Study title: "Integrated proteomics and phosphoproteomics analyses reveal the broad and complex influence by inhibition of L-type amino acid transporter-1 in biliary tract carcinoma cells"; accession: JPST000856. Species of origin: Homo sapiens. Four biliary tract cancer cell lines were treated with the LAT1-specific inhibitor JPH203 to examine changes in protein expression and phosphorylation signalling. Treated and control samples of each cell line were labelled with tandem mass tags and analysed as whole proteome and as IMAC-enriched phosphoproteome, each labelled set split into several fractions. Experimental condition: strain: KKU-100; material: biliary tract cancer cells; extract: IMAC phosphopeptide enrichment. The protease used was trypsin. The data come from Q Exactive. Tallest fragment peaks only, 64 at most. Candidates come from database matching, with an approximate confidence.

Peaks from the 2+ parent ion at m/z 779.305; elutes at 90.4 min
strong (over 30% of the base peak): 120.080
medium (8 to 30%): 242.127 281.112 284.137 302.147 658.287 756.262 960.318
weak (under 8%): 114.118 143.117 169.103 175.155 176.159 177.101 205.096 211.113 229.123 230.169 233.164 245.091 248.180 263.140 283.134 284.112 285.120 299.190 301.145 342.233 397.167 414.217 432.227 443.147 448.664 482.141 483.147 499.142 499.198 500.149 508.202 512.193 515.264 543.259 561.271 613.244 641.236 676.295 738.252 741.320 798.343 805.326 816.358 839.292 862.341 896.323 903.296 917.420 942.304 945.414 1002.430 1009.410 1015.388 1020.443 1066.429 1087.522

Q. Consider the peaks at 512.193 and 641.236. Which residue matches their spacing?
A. The gap is 129.043, which matches glutamate (E), residue mass 129.043.

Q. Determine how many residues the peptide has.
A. 11 amino acid residues.

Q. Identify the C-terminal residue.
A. Residue: aspartate (D).

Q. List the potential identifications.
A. [+229.1629]-S[+79.9663]DEDM[+15.9949]GFGLFD (99%)

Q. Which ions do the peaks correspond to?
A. 281.11 y2; 397.17 b1; 512.19 b2; 641.24 b3; 756.26 b4; 903.30 b5; 960.32 b6; 414.22 b2-H3PO4; 543.26 b3-H3PO4; 658.29 b4-H3PO4; 738.25 b4-H2O; 805.33 b5-H3PO4; 862.34 b6-H3PO4; 896.32 b6-CH4SO; 942.30 b6-H2O; 1009.41 b7-H3PO4; 1066.43 b8-H3PO4; 613.24 a3; 177.10 GF-CO internal; 205.10 GF internal; 120.08 Imm-F; 230.17 whole tag